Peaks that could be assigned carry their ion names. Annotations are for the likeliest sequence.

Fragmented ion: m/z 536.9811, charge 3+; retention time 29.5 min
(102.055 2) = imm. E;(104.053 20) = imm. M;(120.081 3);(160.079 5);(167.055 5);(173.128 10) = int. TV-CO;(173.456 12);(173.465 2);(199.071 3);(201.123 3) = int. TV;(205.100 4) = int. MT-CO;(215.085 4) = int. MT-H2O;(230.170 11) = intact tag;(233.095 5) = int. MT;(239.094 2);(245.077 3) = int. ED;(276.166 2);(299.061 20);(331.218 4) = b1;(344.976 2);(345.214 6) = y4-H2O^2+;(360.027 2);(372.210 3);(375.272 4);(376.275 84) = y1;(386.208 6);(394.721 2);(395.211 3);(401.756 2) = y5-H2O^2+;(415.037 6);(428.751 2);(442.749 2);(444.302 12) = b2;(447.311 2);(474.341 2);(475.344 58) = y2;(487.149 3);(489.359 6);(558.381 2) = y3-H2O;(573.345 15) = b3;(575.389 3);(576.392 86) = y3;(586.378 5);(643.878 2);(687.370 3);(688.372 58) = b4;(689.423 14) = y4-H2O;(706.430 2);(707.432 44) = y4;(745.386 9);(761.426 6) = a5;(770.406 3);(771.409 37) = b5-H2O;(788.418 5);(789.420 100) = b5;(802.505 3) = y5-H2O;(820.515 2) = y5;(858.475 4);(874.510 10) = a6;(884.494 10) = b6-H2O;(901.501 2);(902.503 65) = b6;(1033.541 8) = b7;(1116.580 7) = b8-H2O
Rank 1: [TMT6plex]-TIEDTLMTVK[TMT6plex] (99%)
Mods: a TMT 6/10/11-plex tag on the N-terminus and a TMT 6/10/11-plex tag on K10; Formula: C65[13C]8H127N13[15N]2O22S; Calculated mass: 1607.9210 Da; Error: +0.3 ppm; Bond coverage: 9 of 9; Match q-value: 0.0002; Source protein: Arfaptin-1 (ARFIP1, P53367); Position in protein: 249-258; Taxon: Homo sapiens; Order taken from the database: none

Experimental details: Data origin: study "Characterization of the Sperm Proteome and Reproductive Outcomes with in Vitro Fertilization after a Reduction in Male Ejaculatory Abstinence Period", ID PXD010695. Sample origin: Homo sapiens. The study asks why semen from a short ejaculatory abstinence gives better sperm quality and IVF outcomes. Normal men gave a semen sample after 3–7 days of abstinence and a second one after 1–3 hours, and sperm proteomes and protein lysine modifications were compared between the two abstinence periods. The sample: material: sperm from semen; clinical group: normal. Protein cleavage by trypsin. Instrument = Orbitrap Fusion; fragmentation = HCD.